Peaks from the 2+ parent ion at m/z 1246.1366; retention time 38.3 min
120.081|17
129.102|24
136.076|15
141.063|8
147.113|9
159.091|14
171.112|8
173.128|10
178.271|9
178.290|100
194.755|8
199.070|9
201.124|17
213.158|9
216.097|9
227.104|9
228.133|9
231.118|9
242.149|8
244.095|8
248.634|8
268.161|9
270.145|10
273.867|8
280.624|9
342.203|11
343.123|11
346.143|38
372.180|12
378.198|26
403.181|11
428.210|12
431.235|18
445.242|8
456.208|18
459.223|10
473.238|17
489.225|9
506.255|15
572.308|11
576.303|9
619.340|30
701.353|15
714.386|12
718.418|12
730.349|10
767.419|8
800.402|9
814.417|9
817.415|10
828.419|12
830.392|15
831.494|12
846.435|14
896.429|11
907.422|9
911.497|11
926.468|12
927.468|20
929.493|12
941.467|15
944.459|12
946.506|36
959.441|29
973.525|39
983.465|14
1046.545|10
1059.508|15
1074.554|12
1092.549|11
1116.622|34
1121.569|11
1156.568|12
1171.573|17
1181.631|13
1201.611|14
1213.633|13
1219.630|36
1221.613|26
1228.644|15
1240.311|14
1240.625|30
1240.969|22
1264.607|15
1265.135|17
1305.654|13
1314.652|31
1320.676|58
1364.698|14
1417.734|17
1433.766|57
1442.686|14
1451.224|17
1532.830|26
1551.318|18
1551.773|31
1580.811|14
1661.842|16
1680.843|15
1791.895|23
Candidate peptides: {"VMDILEEEVLTCAVDLVLQSSGK": "99%"}
Modifications: none; Error: -0.4 ppm; Matched intensity: 35%; Backbone bonds with an ion: 18 of 22; Source protein: Tudor domain-containing protein 1 (Tdrd1, Q99MV1); Position in protein: 407-429; Organism: Mus musculus; Neutral mass: 2490.259 Da
Fragment assignments: y1-18 (129.10) | y1 (147.11) | b2 (231.12) | internal-DIL (342.20) | b3 (346.14) | y4 (378.20) | b4 (459.22) | internal-MDIL (473.24) | y5-17 (489.23) | y5 (506.26) | b5 (572.31) | y6 (619.34) | b6 (701.35) | y7 (718.42) | b7 (830.39) | y8 (831.49) | y9-17 (929.49) | y9 (946.51) | b8 (959.44) | y11 (1116.62) | b10 (1171.57) | y12-18 (1201.61) | y12 (1219.63) | y13 (1320.68) | y14 (1433.77) | y15 (1532.83)

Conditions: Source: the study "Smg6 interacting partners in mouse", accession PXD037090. The biological material was derived from Mus musculus. Adult mouse testis lysate in nondenaturing buffer; IP with anti-SMG6, anti-SMG7 or rabbit IgG on Dynabeads Protein G; washed; nanoLC (C18, 30 min gradient) Orbitrap MS with HCD data-dependent acquisition. Experimental condition: material: chromatoid body from testis; genotype: control (Smg6 floxed, Ngn3-Cre negative); extract: DDX4 immunoprecipitation (chromatoid body isolation). Enzyme: trypsin. MS2 spectra: HCD, acquired on LTQ Orbitrap Elite.